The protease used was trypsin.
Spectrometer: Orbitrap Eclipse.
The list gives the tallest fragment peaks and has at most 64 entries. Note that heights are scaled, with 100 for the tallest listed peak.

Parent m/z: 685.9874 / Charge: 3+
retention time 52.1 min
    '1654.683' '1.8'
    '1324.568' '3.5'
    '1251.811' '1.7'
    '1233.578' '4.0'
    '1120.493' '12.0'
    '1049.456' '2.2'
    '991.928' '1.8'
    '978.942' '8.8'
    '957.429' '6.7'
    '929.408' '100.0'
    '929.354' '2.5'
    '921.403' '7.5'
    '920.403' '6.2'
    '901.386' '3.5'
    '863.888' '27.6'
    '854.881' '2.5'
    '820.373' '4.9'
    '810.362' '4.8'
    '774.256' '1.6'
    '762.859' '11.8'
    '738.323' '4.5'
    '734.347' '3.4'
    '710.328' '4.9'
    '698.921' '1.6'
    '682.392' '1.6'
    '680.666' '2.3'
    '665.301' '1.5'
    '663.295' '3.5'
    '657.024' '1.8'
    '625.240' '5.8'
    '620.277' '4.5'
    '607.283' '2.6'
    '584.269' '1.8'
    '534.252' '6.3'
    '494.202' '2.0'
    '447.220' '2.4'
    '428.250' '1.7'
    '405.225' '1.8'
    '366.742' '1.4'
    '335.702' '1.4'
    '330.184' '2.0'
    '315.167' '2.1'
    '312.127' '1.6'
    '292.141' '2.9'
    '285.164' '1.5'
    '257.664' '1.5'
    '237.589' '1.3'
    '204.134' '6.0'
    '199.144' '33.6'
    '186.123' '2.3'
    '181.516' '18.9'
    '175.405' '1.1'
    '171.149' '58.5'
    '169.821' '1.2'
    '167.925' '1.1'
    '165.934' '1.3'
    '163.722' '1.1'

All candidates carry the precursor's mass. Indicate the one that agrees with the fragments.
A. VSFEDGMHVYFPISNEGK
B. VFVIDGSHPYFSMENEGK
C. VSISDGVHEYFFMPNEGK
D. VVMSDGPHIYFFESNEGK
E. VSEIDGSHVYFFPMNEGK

D, sequence VVMSDGPHIYFFESNEGK. Counting the matched b and y ions gives 4 for A, 3 for B, 3 for C, 16 for D and 3 for E.

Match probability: 99%
Matched peaks: 204.134 is y2 +GK | 447.220 is y4 +NE | 534.252 is y5 +S | 663.295 is y6 +E | 810.362 is y7 +F | 957.429 is y8 +F | 1120.493 is y9 +Y | 1233.578 is y10 +I | 734.347 is y12^2+ +PH | 762.859 is y13^2+ +G | 820.373 is y14^2+ +D | 863.888 is y15^2+ +S | 929.408 is y16^2+ +M | 978.942 is y17^2+ +V | 199.144 is b2 +VV | 330.184 is b3 +M | 186.123 is y2-18 | 315.167 is y3-18 | 854.881 is y15-18^2+ | 920.403 is y16-18^2+ | 171.149 is a2 | 292.141 is int. GPH | 405.225 is int. GPHI